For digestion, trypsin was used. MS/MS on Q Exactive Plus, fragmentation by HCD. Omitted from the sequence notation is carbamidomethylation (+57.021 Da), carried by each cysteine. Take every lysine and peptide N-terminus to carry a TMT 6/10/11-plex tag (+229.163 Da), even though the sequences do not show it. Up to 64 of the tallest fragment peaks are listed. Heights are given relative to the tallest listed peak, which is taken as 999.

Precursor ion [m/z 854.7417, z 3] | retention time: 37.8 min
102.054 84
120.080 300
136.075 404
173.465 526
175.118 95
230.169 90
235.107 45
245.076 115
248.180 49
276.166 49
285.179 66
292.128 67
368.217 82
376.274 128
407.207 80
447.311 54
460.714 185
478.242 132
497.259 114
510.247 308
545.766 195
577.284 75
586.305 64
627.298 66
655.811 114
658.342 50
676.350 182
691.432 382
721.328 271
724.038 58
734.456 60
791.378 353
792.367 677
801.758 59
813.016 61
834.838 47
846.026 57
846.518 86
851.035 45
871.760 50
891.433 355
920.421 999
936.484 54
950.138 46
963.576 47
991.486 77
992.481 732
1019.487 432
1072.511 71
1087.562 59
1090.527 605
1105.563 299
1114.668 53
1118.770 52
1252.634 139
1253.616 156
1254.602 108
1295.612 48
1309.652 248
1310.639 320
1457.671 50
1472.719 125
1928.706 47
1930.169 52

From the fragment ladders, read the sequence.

Precursor: m/z 854.7417; charge: 3+; neutral mass: 2561.203 Da.

y series read C-terminus first; origin at water plus a proton (19.018):
y1 175.118: +156.100 = R
y2 276.166: +101.048 = T
y3 407.207: +131.041 = M
y4 478.242: +71.035 = A
y6 721.328: +243.086 = perhaps D + Q, or E + N, or G + W (order unknown)
y7 792.367: +71.039 = A
y8 891.433: +99.066 = V
y9 992.481: +101.048 = T
y10 1105.563: +113.082 = L/I
y11 1252.634: +147.071 = F
y12 1309.652: +57.018 = G
y13 1472.719: +163.067 = Y
MH+ minus the last y ion: 1089.49 = a gap, left open

b ladder from the N-terminus, baseline proton = 1.007:
b ion 577.284: +576.277 = a gap, left open
b ion 676.350: +99.066 = V
b ion 791.378: +115.028 = D
b ion 920.421: +129.043 = E
b ion 1019.487: +99.066 = V
b ion 1090.527: +71.040 = A
b ion 1457.671: +367.144 = a gap, left open

That gives <gap 576.277>VDEVAYGFLTVA<gap 243.086>AMTR; these steps do not settle the rest. Read L as L or I.

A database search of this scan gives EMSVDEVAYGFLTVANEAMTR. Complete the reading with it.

576.277 = (tmt)-EMS (calculated 576.278)
243.086 = NE (calculated 243.086)
The peptide's calculated mass is 2561.234 Da.

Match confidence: 0.90
Fragment annotation: imm E (102.05), imm F (120.08), imm Y (136.08), y1 (175.12), whole tag (230.17), internal-AY (235.11), internal-DE (245.08), y2 (276.17), internal-AYG (292.13), y3 (407.21), y4 (478.24), b3 (577.28), b4-H2O (658.34), b4 (676.35), y6 (721.33), b5 (791.38), y7 (792.37), y8 (891.43), b6 (920.42), y9 (992.48), b7 (1019.49), b8-H2O (1072.51), y10-H2O (1087.56), b8 (1090.53), y10 (1105.56), y11 (1252.63), y12 (1309.65), b11 (1457.67), y13 (1472.72)